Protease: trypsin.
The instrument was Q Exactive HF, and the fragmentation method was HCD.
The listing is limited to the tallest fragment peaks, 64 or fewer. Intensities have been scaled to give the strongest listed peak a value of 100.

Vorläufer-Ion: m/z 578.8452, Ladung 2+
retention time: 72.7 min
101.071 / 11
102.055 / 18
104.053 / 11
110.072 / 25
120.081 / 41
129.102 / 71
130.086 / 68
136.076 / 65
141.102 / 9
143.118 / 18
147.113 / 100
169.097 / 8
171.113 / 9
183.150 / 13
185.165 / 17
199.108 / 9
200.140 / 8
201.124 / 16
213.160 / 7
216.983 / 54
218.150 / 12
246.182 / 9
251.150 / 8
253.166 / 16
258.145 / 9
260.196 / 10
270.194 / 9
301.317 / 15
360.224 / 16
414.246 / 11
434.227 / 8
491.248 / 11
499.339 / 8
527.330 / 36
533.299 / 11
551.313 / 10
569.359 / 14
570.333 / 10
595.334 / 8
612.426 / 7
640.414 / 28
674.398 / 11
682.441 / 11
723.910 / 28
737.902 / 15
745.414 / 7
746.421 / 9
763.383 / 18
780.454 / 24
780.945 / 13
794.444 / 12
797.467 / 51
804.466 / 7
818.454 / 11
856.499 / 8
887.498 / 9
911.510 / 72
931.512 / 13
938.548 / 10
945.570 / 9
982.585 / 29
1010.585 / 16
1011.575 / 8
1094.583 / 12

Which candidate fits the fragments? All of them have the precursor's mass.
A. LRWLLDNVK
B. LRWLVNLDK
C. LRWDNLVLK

LRWLLDNVK, listed as A. Matched b and y fragment ions: 10 for A, 5 for B and 5 for C.

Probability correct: 99%
Assigned peaks: y1-H2O = 129.10; y1-NH3 = 130.09; y1 = 147.11; y2 = 246.18; b2-NH3 = 253.17; b2 = 270.19; y3 = 360.22; b4 = 569.36; prec-NH3(2+) = 570.33; b5 = 682.44; b6 = 797.47; y7 = 887.50; b7 = 911.51; a8 = 982.59; b8 = 1010.59